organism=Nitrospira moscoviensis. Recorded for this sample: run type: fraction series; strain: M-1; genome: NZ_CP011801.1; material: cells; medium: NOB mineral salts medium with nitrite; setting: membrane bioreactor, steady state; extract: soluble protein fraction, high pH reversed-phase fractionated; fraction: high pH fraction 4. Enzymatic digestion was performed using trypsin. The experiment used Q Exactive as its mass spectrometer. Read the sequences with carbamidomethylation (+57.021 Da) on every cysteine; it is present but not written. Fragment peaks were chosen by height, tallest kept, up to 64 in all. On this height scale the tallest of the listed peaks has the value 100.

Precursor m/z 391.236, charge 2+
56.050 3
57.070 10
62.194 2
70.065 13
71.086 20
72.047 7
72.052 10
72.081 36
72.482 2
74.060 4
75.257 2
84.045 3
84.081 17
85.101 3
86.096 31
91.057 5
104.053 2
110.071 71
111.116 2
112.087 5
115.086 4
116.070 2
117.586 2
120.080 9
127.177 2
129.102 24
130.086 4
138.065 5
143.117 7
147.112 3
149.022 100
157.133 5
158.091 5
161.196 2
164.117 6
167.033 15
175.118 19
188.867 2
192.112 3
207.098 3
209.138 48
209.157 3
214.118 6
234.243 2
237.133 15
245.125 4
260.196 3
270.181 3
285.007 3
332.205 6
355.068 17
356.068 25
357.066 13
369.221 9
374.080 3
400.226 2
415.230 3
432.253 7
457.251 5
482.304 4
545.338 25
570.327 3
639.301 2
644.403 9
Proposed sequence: HVLGLSR (0.98)
Formula: C34H60N12O9; Share of listed intensity explained: 41%; Bond coverage: 4 of 6; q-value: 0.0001; Organism: Nitrospira moscoviensis
Fragment ions: 110.07 -> Imm-H | 209.14 -> a2 | 72.08 -> Imm-V | 86.10 -> Imm-L/I | 545.34 -> y5 | 175.12 -> y1 | 237.13 -> b2 | 644.40 -> y6 | 432.25 -> y4 | 332.21 -> b3-H2O | 112.09 -> Imm-R-NH3 | 158.09 -> y1-NH3 | 245.13 -> y2-NH3 | 270.18 -> int VLG | 415.23 -> y4-NH3